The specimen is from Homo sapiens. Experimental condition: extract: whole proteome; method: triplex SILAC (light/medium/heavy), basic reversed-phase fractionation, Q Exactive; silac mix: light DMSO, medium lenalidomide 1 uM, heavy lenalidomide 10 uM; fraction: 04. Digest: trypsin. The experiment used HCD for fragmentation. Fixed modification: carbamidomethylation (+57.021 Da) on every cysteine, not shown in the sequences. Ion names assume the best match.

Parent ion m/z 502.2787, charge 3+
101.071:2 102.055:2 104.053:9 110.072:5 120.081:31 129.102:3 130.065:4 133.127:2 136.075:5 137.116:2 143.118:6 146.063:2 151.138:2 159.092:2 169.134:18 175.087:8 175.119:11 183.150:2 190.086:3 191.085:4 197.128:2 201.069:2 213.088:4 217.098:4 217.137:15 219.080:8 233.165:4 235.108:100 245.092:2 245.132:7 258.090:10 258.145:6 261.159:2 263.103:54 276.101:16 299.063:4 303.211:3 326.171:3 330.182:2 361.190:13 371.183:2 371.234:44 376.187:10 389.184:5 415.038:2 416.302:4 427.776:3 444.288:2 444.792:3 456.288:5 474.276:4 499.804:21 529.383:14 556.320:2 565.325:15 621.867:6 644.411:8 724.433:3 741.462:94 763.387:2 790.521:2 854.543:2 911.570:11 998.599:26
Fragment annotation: 175.119 y1 +R, 303.211 y2 +K, 416.302 y3 +L, 529.383 y4 +L, 644.411 y5 +D, 741.462 y6 +P, 371.234 y6^2, 854.543 y7 +L, 427.776 y7^2, 911.570 y8 +G, 456.288 y8^2, 998.599 y9 +S, 499.804 y9^2, 565.325 y10^2 +M, 621.867 y11^2 +L, 263.103 b2 +DF, 376.187 b3 +L, 724.433 y6-NH3, 556.320 y10-H2O^2, 245.092 b2-H2O, 235.108 a2, 191.085 internal MS-CO, 201.069 internal MS-H2O, 213.088 internal PD, 217.137 internal LM-CO, 219.080 internal MS, 233.165 internal FL-CO, 245.132 internal LM, 258.090 internal MSG-H2O, 258.145 internal SGL, 261.159 internal FL, 276.101 internal MSG, 326.171 internal LPD, 389.184 internal LMSG, 104.053 imm M, 120.081 imm F
Peptide call: DFLMSGLPDLLKR, probability 99%
Mods: none
Chemical formula: C68H113N17O19S
Theoretical neutral mass: 1503.8119 Da
Intensity explained: 84%
Bond coverage: 11 of 12
Protein match: ATPase family AAA domain-containing protein 5 (ATAD5, Q96QE3)
Order not fixed by the main ion series: D1-F2